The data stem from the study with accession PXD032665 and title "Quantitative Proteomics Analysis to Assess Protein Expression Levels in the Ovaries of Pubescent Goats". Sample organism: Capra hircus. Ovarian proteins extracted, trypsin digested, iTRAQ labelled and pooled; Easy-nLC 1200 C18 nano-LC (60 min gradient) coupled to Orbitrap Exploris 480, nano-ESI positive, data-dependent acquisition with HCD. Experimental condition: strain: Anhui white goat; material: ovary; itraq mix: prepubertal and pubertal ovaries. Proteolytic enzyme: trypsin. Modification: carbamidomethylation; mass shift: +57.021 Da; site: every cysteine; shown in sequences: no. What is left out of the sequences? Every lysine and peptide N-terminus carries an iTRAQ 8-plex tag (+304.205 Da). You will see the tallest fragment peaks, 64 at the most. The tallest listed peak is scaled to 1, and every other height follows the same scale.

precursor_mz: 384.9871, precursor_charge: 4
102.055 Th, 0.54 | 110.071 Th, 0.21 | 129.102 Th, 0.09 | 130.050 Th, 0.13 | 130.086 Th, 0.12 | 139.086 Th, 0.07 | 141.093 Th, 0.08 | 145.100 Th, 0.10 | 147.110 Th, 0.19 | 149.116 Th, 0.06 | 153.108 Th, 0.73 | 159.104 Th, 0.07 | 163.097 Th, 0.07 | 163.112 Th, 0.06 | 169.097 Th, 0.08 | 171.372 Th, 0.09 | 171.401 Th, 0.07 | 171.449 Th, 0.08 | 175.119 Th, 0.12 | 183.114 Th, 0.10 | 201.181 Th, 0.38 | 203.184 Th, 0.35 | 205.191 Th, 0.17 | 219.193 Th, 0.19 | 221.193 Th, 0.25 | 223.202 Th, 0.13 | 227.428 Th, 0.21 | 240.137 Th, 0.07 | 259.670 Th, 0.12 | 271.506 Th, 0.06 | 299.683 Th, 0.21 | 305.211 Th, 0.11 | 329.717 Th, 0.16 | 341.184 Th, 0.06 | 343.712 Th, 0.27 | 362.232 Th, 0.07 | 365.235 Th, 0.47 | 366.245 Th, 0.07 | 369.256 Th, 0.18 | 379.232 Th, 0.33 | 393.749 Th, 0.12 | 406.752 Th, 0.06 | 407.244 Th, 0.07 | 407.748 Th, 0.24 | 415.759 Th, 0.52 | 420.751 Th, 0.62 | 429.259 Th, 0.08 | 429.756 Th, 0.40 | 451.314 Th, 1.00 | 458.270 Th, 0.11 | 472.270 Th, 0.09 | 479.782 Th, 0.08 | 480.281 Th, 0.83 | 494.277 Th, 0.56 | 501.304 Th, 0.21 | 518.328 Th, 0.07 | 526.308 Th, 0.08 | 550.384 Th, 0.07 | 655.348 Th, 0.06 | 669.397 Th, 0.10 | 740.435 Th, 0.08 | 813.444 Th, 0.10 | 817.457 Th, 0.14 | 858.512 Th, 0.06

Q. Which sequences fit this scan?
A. GRPAATEVK
Match confidence: 99%

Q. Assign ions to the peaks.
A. 102.055 = imm E, 259.670 = b2++, 299.683 = b3-NH3++, 305.211 = intact tag, 343.712 = b4++, 362.232 = b1, 379.232 = b5++, 420.751 = b6-H2O++, 429.756 = b6++, 451.314 = y1, 494.277 = b7++, 501.304 = b2-NH3, 518.328 = b2, 550.384 = y2, 669.397 = b4-NH3, 740.435 = b5-NH3, 858.512 = b6

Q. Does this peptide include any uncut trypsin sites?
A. Zero missed sites.

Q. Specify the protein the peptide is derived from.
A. PC4 and SFRS1-interacting protein (PSIP1, A0A452EWV0), residues 181 to 189.